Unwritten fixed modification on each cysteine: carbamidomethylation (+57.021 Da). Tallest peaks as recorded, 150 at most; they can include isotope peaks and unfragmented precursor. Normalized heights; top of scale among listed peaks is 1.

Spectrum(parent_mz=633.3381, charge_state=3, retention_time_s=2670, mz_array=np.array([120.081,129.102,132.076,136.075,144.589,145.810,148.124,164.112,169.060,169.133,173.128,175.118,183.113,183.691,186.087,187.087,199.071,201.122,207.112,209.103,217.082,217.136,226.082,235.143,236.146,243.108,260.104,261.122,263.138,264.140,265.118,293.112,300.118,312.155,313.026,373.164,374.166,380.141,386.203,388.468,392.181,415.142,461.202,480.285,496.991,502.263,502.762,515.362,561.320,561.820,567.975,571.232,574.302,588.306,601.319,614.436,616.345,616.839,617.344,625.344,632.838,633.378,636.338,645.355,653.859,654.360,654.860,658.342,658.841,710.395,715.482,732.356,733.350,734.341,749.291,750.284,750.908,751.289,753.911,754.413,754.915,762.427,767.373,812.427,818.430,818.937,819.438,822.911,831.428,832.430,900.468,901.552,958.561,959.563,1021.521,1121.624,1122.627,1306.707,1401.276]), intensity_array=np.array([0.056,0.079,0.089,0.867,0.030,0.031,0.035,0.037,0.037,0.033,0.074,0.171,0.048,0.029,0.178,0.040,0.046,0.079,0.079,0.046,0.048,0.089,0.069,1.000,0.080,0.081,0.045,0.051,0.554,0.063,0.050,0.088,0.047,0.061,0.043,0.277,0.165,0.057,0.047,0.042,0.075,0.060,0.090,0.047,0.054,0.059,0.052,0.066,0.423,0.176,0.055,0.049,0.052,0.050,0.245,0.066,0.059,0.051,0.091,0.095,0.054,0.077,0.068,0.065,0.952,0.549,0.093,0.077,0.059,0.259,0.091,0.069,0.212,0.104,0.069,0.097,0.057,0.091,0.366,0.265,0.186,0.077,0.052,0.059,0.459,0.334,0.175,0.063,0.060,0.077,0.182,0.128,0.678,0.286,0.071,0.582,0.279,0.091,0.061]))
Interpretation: VYESIGQYGGETVKIVR
Certainty: very high
Chemical formula: C85H136N22O27
Mass error: -1.1 ppm
Explained intensity: 71%
Protein: Protein PALS1 (PALS1, Q8N3R9)
Position in protein: 242-258
Species: Homo sapiens
Observed mass: 1896.992 Da
Peak labels: 136.075 = immonium Y, 173.128 = int. SI-CO, 175.118 = y1, 183.113 = int. SI-H2O, 186.087 = int. GQ, 199.071 = int. ES-H2O, 201.122 = int. SI, 217.082 = int. ES, 235.143 = a2, 236.146 = a2 isotope, 263.138 = b2, 264.140 = b2 isotope, 265.118 = int. YE-CO, 293.112 = int. YE, 380.141 = int. YES, 386.203 = int. SIGQ, 392.181 = b3, 461.202 = b4-H2O, 515.362 = y4, 561.320 = y10++, 561.820 = y10++ isotope, 614.436 = y5, 616.345 = y11-H2O++, 616.839 = y11-NH3++, 625.344 = y11++, 645.355 = y12-NH3++, 653.859 = y12++, 654.360 = y12++ isotope, 654.860 = y12++ 2nd isotope, 710.395 = y13++, 715.482 = y6, 753.911 = y14++, 754.413 = y14++ isotope, 754.915 = y14++ 2nd isotope, 818.430 = y15++, 818.937 = y15++ isotope, 819.438 = y15++ 2nd isotope, 901.552 = y8, 958.561 = y9, 959.563 = y9 isotope, 1121.624 = y10, 1122.627 = y10 isotope, 1306.707 = y12

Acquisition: Taxon: Homo sapiens. The peptides come from proteins digested with trypsin. Peptide fragmentation: HCD.